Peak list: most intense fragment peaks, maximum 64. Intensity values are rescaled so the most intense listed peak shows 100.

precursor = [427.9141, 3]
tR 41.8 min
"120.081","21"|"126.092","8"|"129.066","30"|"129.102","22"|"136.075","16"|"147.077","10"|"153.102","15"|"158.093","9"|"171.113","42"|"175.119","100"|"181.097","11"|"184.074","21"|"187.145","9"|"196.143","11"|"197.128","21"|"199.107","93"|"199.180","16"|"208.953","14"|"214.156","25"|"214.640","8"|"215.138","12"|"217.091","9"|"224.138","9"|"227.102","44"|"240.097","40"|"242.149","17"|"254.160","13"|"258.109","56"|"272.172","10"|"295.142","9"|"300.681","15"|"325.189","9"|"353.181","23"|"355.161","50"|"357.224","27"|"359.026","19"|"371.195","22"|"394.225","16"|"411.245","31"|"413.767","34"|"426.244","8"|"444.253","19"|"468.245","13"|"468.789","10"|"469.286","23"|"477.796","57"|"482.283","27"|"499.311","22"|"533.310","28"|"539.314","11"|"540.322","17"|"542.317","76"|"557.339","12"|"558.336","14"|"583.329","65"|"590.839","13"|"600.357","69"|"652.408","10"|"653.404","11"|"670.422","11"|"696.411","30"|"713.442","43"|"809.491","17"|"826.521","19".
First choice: TPEQLITAPRR
Posterior probability: 99%
Formula: C55H96N18O17; Theoretical neutral mass: 1280.7201 Da; Share of listed intensity explained: 77%; Bond coverage: 9 of 10; Cleavage: one end was not made by the enzyme; Order not fixed by the main ion series: P9-R10
Peak identities:
"120.081","21" (?)|"126.092","8" (?)|"129.066","30" (?)|"129.102","22" (?)|"136.075","16" (?)|"147.077","10" (?)|"153.102","15" (?)|"158.093","9" (y1-NH3)|"171.113","42" (a2)|"175.119","100" (y1)|"181.097","11" (b2-H2O)|"184.074","21" (?)|"187.145","9" (int(IT-CO))|"196.143","11" (?)|"197.128","21" (int(IT-H2O))|"199.107","93" (b2)|"199.180","16" (?)|"208.953","14" (?)|"214.156","25" (int(QL-CO))|"214.640","8" (y3(2+))|"215.138","12" (int(IT))|"217.091","9" (?)|"224.138","9" (?)|"227.102","44" (int(PE))|"240.097","40" (int(EQ-H2O))|"242.149","17" (int(QL))|"254.160","13" (int(PR))|"258.109","56" (int(EQ))|"272.172","10" (?)|"295.142","9" (?)|"300.681","15" (y5(2+))|"325.189","9" (?)|"353.181","23" (int(EQL-H2O))|"355.161","50" (int(PEQ))|"357.224","27" (y6(2+))|"359.026","19" (?)|"371.195","22" (int(EQL))|"394.225","16" (?)|"411.245","31" (y3-NH3)|"413.767","34" (y7(2+))|"426.244","8" (int(TAPR))|"444.253","19" (?)|"468.245","13" (int(PEQL))|"468.789","10" (y8-H2O(2+))|"469.286","23" (y8-NH3(2+))|"477.796","57" (y8(2+))|"482.283","27" (y4-NH3)|"499.311","22" (y4)|"533.310","28" (y9-H2O(2+))|"539.314","11" (?)|"540.322","17" (?)|"542.317","76" (y9(2+))|"557.339","12" (?)|"558.336","14" (?)|"583.329","65" (y5-NH3)|"590.839","13" (y10(2+))|"600.357","69" (y5)|"652.408","10" (?)|"653.404","11" (?)|"670.422","11" (?)|"696.411","30" (y6-NH3)|"713.442","43" (y6)|"809.491","17" (y7-NH3)|"826.521","19" (y7).

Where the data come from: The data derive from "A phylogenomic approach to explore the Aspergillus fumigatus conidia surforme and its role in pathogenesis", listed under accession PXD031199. The sample: material: conidial surface peptides (trypsin shaving); medium: potato dextrose agar. The proteins were cleaved with trypsin. The experiment used Q Exactive HF as its mass spectrometer.